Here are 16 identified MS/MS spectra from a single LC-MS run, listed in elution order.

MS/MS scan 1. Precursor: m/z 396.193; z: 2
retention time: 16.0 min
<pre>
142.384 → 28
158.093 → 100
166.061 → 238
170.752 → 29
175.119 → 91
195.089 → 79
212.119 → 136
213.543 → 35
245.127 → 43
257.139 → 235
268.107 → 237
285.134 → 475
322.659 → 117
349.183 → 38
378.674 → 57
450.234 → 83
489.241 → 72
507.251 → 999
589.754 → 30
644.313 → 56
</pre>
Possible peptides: {"FHGTSSR": "99%"}
Mods: none
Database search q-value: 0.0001
Fragment assignments: 175.12 (y1), 349.18 (y3), 450.23 (y4), 507.25 (y5), 644.31 (y6), 322.66 (y6^2), 285.13 (b2), 158.09 (y1-17), 245.13 (y2-17), 489.24 (y5-18), 257.14 (a2), 195.09 (int. HG)

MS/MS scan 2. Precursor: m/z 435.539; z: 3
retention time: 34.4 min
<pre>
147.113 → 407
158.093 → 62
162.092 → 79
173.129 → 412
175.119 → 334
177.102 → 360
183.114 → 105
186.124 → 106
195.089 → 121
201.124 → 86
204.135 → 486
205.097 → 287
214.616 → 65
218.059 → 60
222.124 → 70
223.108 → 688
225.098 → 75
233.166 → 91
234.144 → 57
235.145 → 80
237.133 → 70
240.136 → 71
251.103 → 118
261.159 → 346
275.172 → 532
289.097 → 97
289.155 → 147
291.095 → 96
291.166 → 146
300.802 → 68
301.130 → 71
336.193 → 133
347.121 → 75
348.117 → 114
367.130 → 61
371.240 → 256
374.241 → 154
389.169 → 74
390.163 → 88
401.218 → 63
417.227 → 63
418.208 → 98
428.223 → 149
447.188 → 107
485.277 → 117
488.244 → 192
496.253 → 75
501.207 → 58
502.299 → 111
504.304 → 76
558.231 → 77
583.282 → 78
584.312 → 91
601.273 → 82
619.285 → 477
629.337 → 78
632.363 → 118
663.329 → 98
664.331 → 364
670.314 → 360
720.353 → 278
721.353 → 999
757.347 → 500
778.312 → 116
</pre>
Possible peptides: {"(+42.01)-AYHSGYGVHGSK": "90%"}
Mods: acetylation on the N-terminus
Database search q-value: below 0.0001
Fragment assignments: 147.11 (y1), 234.14 (y2), 291.17 (y3), 428.22 (y4), 214.62 (y4^2), 584.31 (y6), 501.21 (b4), 251.10 (b4^2), 558.23 (b5), 778.31 (b7)

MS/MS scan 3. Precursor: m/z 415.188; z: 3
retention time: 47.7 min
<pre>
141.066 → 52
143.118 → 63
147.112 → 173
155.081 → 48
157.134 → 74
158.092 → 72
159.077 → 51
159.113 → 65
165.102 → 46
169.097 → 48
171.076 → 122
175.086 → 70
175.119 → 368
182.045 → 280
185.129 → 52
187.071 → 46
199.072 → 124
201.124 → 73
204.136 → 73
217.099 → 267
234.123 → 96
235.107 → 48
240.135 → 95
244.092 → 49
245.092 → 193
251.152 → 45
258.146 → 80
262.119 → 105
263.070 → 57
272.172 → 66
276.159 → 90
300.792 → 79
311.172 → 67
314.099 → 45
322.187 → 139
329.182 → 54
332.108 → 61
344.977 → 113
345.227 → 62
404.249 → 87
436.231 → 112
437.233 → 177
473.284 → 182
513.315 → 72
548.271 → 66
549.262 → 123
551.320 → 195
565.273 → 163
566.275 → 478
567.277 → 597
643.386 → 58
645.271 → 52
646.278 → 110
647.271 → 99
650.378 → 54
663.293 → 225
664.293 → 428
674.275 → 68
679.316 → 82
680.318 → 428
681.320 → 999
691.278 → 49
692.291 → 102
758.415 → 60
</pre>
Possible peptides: {"DM(+15.99)TDDVFKEK": "90%"}
Mods: oxidation on M2
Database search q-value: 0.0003
Fragment assignments: 147.11 (y1), 276.16 (y2), 404.25 (y3), 551.32 (y4), 650.38 (y5), 263.07 (b2), 258.15 (y2-18), 199.07 (b2-64)

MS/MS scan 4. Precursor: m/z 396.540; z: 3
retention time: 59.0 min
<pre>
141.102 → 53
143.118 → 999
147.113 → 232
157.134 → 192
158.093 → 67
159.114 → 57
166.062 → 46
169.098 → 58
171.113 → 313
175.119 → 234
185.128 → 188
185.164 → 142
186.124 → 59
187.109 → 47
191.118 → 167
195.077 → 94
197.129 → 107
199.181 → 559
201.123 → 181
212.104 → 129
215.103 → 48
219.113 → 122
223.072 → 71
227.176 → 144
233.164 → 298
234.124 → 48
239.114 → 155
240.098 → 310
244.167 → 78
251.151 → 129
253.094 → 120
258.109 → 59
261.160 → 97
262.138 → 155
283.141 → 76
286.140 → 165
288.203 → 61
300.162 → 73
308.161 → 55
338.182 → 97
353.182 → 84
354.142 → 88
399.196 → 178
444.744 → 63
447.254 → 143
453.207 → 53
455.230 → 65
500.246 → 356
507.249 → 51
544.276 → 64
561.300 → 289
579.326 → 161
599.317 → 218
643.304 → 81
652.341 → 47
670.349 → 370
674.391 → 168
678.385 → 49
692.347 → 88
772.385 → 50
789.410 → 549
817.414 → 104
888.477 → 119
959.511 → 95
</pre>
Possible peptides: {"EQLFAVTHDK": "99%"}
Mods: none
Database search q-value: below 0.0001
Fragment assignments: 147.11 (y1), 262.14 (y2), 399.20 (y3), 500.25 (y4), 599.32 (y5), 300.16 (y5^2), 670.35 (y6), 817.41 (y7), 258.11 (b2), 789.41 (b7), 652.34 (y6-18), 240.10 (b2-18), 353.18 (b3-18), 772.39 (b7-17), 455.23 (b8-17^2), 338.18 (int. VTH), 354.14 (int. THD), 453.21 (int. VTHD)

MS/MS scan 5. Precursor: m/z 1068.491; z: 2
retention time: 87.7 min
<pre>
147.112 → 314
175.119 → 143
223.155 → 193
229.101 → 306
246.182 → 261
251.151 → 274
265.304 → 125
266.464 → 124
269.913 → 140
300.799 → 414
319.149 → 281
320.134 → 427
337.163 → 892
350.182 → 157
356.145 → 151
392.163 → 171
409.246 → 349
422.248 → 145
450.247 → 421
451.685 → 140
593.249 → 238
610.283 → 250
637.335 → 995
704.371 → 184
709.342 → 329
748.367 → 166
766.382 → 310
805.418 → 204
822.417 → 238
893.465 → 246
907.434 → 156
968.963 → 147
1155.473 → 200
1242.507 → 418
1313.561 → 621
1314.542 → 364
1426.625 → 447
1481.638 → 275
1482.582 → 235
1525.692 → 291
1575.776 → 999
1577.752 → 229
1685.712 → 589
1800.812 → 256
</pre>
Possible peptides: {"QAHLC(+57.02)VLASNC(+57.02)DEPMYVK with an M+1 precursor": "90%"}
Mods: carbamidomethylation on C5 and carbamidomethylation on C11
Fragment assignments: 147.11 (y1), 246.18 (y2), 409.25 (y3), 637.34 (y5), 766.38 (y6), 1155.47 (y9), 1242.51 (y10), 1313.56 (y11), 1426.63 (y12), 1525.69 (y13), 1685.71 (y14), 337.16 (b3), 450.25 (b4), 610.28 (b5), 709.34 (b6), 822.42 (b7), 893.47 (b8), 748.37 (y6-18), 319.15 (b3-18), 320.13 (b3-17), 593.25 (b5-17), 805.42 (b7-17), 1481.64 (b13-17), 422.25 (a4), 223.16 (int. HL-28), 229.10 (int. PM), 251.15 (int. HL), 392.16 (int. PMY)

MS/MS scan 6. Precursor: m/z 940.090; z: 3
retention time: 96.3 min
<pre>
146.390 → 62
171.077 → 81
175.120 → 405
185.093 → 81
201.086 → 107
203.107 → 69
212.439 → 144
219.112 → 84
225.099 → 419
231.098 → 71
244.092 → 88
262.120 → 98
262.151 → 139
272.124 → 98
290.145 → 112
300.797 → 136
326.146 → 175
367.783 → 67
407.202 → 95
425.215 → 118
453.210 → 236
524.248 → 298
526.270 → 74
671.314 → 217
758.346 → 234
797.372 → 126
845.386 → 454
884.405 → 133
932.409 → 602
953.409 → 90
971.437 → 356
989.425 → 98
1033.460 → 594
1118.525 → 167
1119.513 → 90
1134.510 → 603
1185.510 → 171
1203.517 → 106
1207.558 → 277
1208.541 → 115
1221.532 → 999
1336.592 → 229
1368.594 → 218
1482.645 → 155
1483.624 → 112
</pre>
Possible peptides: {"SHTVTTTSSSFAENFSTTSSSFAYDR": "99%"}
Mods: none
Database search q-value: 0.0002
Fragment assignments: 175.12 (y1), 290.15 (y2), 453.21 (y3), 524.25 (y4), 671.31 (y5), 758.35 (y6), 845.39 (y7), 932.41 (y8), 1033.46 (y9), 1134.51 (y10), 1221.53 (y11), 1368.59 (y12), 1482.65 (y13), 225.10 (b2), 326.15 (b3), 425.22 (b4), 526.27 (b5), 1207.56 (b12), 1336.59 (b13), 1203.52 (y11-18), 407.20 (b4-18), 797.37 (b8-18), 884.41 (b9-18), 971.44 (b10-18), 1118.53 (b11-18), 201.09 (int. AE), 219.11 (int. FA), 244.09 (int. EN), 262.12 (int. NF)

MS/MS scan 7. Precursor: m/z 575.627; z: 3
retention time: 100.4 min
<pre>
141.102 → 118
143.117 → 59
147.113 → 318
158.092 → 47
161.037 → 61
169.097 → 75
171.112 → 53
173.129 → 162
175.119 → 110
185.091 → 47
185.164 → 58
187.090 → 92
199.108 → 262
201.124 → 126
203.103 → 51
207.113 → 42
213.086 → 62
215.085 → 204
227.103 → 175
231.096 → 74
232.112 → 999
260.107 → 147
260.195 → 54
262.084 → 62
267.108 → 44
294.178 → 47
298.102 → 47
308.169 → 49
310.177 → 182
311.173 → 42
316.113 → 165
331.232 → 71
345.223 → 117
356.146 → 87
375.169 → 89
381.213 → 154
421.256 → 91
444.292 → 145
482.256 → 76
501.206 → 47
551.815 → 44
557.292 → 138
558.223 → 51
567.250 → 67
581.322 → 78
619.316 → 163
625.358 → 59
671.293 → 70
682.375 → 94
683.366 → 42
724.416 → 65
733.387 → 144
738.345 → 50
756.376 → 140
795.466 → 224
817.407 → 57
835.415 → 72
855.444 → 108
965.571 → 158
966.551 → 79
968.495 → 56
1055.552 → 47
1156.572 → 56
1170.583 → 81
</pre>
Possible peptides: {"C(+57.02)VFSEHGLLTTVAYK": "99%"}
Mods: carbamidomethylation on C1
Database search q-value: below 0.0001
Fragment assignments: 147.11 (y1), 310.18 (y2), 381.21 (y3), 581.32 (y5), 682.38 (y6), 795.47 (y7), 965.57 (y9), 551.82 (y10^2), 733.39 (y13^2), 260.11 (b2), 232.11 (a2), 308.17 (int. HGL), 421.26 (int. HGLL), 501.21 (int. FSEH)

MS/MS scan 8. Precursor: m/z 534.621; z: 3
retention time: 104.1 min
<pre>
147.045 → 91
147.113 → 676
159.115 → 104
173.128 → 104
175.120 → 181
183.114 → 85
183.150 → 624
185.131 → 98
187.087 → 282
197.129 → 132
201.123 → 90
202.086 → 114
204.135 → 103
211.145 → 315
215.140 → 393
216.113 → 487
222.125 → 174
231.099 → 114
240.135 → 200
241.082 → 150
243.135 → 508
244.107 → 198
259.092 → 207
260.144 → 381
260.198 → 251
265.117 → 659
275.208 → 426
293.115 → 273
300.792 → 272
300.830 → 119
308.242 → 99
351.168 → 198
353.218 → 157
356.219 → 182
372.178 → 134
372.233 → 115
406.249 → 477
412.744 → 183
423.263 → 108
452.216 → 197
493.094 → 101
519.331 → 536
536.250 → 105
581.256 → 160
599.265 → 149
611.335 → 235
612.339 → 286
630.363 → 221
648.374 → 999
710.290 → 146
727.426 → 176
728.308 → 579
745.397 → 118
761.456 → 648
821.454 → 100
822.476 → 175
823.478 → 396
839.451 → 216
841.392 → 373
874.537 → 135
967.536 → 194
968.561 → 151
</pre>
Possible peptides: {"(-17.03)-QKTEEELLEIMKK": "99%"}
Mods: cyclisation to pyroglutamate on the N-terminus
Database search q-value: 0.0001
Fragment assignments: 147.11 (y1), 275.21 (y2), 406.25 (y3), 519.33 (y4), 648.37 (y5), 761.46 (y6), 874.54 (y7), 240.14 (b2), 599.27 (b5), 728.31 (b6), 841.39 (b7), 630.36 (y5-18), 222.13 (b2-18), 452.22 (b4-18), 581.26 (b5-18), 710.29 (b6-18), 356.22 (int. ELL), 372.18 (int. EEL)

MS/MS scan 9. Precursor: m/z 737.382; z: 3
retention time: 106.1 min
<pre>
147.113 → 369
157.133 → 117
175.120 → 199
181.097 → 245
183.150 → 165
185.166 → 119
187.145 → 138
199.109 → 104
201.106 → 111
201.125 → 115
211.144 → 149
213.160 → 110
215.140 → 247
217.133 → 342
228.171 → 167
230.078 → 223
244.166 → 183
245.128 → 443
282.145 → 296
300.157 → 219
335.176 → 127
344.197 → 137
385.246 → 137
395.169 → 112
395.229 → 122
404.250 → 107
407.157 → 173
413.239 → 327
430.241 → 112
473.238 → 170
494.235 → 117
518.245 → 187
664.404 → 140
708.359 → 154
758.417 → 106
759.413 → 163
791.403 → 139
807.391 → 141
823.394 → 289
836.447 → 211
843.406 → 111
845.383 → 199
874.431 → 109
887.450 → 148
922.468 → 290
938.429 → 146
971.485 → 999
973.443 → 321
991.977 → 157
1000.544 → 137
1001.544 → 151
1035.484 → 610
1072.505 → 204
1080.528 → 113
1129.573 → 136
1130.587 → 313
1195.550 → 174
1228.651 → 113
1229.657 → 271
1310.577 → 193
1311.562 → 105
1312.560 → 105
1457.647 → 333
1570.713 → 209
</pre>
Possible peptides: {"VKPTTIIFDDDEGDLFKEK": "99%"}
Mods: none
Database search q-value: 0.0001
Fragment assignments: 147.11 (y1), 404.25 (y3), 664.40 (y5), 836.45 (y7), 1080.53 (y9), 1195.55 (y10), 1310.58 (y11), 1457.65 (y12), 1570.71 (y13), 991.98 (y17^2), 228.17 (b2), 211.14 (b2-17), 282.15 (int. PTT-18), 300.16 (int. PTT), 413.24 (int. PTTI)

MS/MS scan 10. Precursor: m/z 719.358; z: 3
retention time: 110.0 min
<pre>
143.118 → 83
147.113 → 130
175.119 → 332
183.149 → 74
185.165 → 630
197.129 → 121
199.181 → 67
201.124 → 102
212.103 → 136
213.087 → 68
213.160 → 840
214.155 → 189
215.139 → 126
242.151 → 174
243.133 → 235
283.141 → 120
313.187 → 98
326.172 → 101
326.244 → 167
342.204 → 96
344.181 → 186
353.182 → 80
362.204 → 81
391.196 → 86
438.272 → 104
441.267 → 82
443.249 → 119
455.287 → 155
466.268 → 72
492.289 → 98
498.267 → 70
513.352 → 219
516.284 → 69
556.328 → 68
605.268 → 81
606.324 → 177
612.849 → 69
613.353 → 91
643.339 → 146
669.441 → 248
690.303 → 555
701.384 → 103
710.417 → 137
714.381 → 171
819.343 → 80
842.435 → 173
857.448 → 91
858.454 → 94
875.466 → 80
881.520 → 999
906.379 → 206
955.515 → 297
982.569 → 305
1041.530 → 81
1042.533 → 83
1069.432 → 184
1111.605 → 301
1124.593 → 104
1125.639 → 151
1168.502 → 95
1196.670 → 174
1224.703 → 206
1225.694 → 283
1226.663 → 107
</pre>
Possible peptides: {"LAIQAYGASIVYSEPSDESR": "90%"}
Mods: none
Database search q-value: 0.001
Fragment assignments: 175.12 (y1), 391.20 (y3), 690.30 (y6), 819.34 (y7), 906.38 (y8), 1069.43 (y9), 1168.50 (y10), 875.47 (b9), 643.34 (b6-17), 857.45 (b9-18), 858.45 (b9-18 isotope)

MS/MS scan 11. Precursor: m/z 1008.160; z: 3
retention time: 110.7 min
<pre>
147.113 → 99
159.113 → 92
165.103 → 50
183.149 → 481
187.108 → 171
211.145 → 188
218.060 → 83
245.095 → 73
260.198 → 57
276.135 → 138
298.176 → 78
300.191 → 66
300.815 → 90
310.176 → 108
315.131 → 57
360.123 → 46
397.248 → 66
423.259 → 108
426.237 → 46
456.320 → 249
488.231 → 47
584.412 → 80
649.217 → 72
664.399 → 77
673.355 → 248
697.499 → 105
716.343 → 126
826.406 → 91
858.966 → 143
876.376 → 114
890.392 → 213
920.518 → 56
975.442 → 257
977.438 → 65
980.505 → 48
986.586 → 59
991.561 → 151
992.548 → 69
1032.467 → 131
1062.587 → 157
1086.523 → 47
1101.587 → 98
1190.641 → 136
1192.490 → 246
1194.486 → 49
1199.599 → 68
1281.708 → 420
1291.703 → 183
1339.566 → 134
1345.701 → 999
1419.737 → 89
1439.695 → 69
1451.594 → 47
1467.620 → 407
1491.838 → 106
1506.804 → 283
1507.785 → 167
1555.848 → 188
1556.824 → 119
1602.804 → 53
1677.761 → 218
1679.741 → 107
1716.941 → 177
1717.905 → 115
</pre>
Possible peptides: {"KTEEDLC(+57.02)VGC(+57.02)FQPIPM(+15.99)DSSDLKPVLK": "99%"}
Mods: carbamidomethylation on C7, carbamidomethylation on C10 and oxidation on M16
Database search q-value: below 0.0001
Fragment assignments: 147.11 (y1), 260.20 (y2), 456.32 (y4), 584.41 (y5), 697.50 (y6), 986.59 (y9), 1345.70 (y12), 673.36 (y12^2), 1555.85 (y14), 488.23 (b4), 716.34 (b6), 876.38 (b7), 975.44 (b8), 1032.47 (b9), 1192.49 (b10), 1339.57 (b11), 1467.62 (b12), 1677.76 (b14), 1281.71 (y12-64), 1491.84 (y14-64), 183.15 (int. PI-28), 211.15 (int. PI), 218.06 (int. GC(+57.02)), 245.10 (int. PM(+15.99)), 276.14 (int. FQ), 360.12 (int. PM(+15.99)D), 649.22 (int. PM(+15.99)DSSD)
Probable co-eluting peptide: SVLPISQTQAAQQGALLYK (2+), giving 187.11 (b2), 300.19 (b3), 310.18 (y2), 423.26 (y3), 664.40 (y6), 920.52 (y8), 991.56 (y9), 1062.59 (y10), 1291.70 (y12)

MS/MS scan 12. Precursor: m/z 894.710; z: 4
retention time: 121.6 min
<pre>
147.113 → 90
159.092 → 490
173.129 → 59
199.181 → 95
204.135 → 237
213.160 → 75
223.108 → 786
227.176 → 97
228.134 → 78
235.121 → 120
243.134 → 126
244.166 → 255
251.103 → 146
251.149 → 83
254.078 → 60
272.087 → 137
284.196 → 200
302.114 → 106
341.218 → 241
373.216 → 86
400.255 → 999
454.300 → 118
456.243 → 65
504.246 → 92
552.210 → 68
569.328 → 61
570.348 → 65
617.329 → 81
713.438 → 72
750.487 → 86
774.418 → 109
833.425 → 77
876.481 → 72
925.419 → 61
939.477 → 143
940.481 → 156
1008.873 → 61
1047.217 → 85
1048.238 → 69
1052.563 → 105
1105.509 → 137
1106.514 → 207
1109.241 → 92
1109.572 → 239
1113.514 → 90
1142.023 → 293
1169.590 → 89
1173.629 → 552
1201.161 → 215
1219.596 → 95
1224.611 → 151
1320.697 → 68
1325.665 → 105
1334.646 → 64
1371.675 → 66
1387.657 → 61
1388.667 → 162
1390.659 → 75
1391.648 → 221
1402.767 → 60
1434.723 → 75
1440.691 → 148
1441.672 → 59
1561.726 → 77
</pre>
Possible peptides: {"SYWDLEFPHPISPNVDYIGGLHC(+57.02)KPAKPLPK": "90%"}
Mods: carbamidomethylation on C23
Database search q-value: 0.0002
Fragment assignments: 147.11 (y1), 244.17 (y2), 454.30 (y4), 750.49 (y7), 1052.56 (y19^2), 1201.16 (y22^2), 1008.87 (y27^3), 1047.22 (y28^3), 1109.24 (y29^3), 251.10 (b2), 552.21 (b4), 223.11 (a2), 228.13 (int. IGG), 341.22 (int. IGGL), 159.09 (imm. W), 1109.57 (y29^3 isotope)
Probable co-eluting peptide: ILGLGDLGC(+57.02)NGM(+15.99)GIPVGK (2+), giving 204.14 (y2), 227.18 (b2), 284.20 (b3), 400.26 (y4), 569.33 (b6), 774.42 (y8), 1105.51 (y11)

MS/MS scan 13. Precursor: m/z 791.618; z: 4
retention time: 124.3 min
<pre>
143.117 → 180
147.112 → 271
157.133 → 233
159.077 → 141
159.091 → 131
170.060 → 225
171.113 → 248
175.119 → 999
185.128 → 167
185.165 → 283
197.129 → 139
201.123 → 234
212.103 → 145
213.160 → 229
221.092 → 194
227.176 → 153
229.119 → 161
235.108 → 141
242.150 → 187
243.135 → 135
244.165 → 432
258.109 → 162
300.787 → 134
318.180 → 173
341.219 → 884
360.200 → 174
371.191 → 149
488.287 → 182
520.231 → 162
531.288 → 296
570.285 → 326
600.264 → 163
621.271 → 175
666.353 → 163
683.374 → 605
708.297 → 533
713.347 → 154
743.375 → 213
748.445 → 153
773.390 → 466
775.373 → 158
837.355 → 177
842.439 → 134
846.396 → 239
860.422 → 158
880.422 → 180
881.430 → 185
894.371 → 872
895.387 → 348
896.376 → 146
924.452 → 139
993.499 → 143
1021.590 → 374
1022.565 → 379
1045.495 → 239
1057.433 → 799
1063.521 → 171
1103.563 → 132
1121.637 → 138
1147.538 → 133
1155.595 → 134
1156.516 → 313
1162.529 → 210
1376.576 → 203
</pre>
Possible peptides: {"ALADAQIPYSAVEQAC(+57.02)VGYVYGESTC(+57.02)GQR": "99%"}
Mods: carbamidomethylation on C16 and carbamidomethylation on C26
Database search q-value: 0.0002
Fragment assignments: 175.12 (y1), 360.20 (y3), 520.23 (y4), 621.27 (y5), 708.30 (y6), 837.36 (y7), 894.37 (y8), 1057.43 (y9), 1156.52 (y10), 1376.58 (y12), 185.13 (b2), 371.19 (b4), 570.29 (b6), 683.37 (b7), 666.35 (b7-17), 157.13 (a2), 258.11 (int. ADA)

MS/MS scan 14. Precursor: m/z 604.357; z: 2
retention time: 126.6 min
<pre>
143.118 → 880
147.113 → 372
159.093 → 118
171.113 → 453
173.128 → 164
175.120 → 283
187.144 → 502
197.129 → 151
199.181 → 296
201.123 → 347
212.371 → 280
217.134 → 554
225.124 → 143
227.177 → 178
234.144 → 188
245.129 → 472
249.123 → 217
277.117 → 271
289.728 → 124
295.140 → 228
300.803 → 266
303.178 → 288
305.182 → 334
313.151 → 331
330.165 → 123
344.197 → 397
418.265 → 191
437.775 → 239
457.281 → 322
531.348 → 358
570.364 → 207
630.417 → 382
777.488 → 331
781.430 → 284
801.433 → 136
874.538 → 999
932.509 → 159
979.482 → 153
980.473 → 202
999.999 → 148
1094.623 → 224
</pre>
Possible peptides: {"LGYPFVIIASK": "99%"}
Mods: none
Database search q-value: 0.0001
Fragment assignments: 147.11 (y1), 234.14 (y2), 305.18 (y3), 418.27 (y4), 531.35 (y5), 630.42 (y6), 777.49 (y7), 874.54 (y8), 437.78 (y8^2), 1094.62 (y10), 171.11 (b2), 143.12 (a2), 199.18 (int. II-28), 217.13 (int. PF-28), 227.18 (int. II), 245.13 (int. PF), 344.20 (int. PFV), 457.28 (int. PFVI), 570.36 (int. PFVII)

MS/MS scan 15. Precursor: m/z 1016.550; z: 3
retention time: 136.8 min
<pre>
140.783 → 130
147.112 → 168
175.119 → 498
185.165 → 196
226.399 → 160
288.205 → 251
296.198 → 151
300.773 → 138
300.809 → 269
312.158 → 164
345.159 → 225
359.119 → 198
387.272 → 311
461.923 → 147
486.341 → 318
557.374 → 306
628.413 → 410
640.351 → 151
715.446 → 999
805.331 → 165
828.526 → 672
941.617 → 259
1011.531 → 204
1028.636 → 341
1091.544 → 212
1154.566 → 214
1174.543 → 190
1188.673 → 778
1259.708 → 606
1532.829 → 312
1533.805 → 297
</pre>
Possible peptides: {"VLSEVWTTLSGVSGVC(+57.02)LAC(+57.02)SLLSAAVVLR": "90%"}
Mods: carbamidomethylation on C16 and carbamidomethylation on C19
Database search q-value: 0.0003
Fragment assignments: 175.12 (y1), 288.21 (y2), 387.27 (y3), 486.34 (y4), 557.37 (y5), 628.41 (y6), 715.45 (y7), 828.53 (y8), 941.62 (y9), 1028.64 (y10), 1188.67 (y11), 1259.71 (y12), 1532.83 (y14), 185.17 (a2), 345.16 (int. C(+57.02)LA)

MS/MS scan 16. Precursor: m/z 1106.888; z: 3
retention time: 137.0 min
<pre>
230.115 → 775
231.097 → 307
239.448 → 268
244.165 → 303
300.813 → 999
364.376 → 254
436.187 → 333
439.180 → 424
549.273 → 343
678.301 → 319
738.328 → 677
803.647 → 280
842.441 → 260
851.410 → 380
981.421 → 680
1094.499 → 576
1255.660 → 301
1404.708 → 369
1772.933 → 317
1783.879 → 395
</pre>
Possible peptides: {"(-17.03)-QPTELDALVFGHLYTILTTQLTSDELC(+57.02)EK": "90%"}
Mods: cyclisation to pyroglutamate on the N-terminus and carbamidomethylation on C27
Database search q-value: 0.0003
Fragment assignments: 436.19 (y3), 549.27 (y4), 678.30 (y5), 981.42 (y8), 1094.50 (y9), 439.18 (b4), 738.33 (b7), 851.41 (b8), 1404.71 (b13), 230.12 (int. TQ), 231.10 (int. TE)

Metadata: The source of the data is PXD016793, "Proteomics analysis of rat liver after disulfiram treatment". Source organism: Rattus norvegicus. The sample: strain: Sprague-Dawley; material: liver; treatment: disulfiram; dose: 100 mg/kg body weight; medium: standard diet; time: 12 weeks. Proteolysis: trypsin. The instrument was Q Exactive, and the fragmentation method was HCD.